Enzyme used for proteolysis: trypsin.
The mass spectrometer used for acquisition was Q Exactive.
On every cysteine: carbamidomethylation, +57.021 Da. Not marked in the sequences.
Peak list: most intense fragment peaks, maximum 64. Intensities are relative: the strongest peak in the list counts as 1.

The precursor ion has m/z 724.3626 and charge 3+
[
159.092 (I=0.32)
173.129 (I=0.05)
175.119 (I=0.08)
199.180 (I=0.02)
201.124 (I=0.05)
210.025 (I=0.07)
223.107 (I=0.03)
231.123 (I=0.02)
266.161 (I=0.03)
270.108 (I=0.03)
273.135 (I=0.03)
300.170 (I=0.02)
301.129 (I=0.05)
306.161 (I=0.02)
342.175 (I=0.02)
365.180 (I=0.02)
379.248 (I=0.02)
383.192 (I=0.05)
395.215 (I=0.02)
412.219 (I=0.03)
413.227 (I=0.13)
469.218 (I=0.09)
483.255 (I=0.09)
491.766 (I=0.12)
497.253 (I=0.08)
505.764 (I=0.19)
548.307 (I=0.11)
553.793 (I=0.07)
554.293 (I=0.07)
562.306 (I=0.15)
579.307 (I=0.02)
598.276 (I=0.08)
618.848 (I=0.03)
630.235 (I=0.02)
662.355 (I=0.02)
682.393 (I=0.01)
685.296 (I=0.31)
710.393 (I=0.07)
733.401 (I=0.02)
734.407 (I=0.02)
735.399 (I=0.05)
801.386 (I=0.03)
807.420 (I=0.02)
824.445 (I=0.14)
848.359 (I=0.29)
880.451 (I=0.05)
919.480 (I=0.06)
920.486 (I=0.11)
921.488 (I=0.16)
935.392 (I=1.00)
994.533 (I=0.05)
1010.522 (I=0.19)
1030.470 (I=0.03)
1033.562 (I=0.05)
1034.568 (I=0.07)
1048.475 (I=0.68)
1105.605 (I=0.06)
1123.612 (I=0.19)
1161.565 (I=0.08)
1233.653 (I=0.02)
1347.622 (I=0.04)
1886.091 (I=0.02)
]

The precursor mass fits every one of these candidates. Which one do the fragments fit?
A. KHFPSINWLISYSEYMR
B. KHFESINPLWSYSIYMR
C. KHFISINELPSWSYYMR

A, sequence KHFPSINWLISYSEYMR. Count of matched b and y ions: 20 for A, 5 for B and 5 for C.

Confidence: firm, 99%
Peak labels: 935.392 [y7]; 1048.475 [y8]; 159.092 [Imm-W]; 685.296 [y5]; 848.359 [y6]; 505.764 [b8++]; 1010.522 [b8]; 1123.612 [b9]; 562.306 [b9++]; 824.445 [b7]; 413.227 [b3]; 469.218 [y3]; 1161.565 [y9]; 175.119 [y1]; 497.253 [b8-NH3++]; 598.276 [y4]; 710.393 [b6]; 554.293 [b9-NH3++ isotope]; 553.793 [b9-NH3++]; 1105.605 [b9-H2O]; 301.129 [internal-NW]; 173.129 [internal-SI-CO]; 201.124 [internal-SI]; 1347.622 [y10]; 412.219 [internal-PSIN]; 618.848 [b10++]; 266.161 [b2]; 1030.470 [y8-H2O]; 273.135 [internal-NW-CO]; 807.420 [b7-NH3]; 662.355 [b11++]; 300.170 [internal-WL]; 306.161 [y2]; 579.307 [b5-H2O]; 395.215 [b3-H2O]